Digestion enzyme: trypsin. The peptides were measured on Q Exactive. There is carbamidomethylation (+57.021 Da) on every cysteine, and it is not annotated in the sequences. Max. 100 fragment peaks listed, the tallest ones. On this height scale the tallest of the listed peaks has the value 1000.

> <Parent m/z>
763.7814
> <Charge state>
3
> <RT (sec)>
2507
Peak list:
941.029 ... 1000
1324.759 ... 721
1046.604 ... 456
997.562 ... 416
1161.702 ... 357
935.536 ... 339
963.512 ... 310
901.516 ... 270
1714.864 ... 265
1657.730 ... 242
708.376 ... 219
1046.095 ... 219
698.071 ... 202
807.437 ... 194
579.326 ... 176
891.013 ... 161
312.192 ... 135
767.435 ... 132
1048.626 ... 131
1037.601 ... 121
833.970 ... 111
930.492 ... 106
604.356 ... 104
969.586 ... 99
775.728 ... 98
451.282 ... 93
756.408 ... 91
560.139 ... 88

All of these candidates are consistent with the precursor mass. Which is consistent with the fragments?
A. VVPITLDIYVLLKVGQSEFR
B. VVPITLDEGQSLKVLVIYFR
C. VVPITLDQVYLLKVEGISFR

C, which is VVPITLDQVYLLKVEGISFR.

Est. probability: 0.99
Fragment annotation:
y16^2 941.03
y11 1324.76
y18^2 isotope 1046.60
y17^2 997.56
y10 1161.70
y8 935.54
y6 708.38
y18^2 1046.10
y7 807.44
y5 579.33
int PIT 312.19
y13-H2O^2 767.44
y9 1048.63
y18-NH3^2 1037.60
y14^2 833.97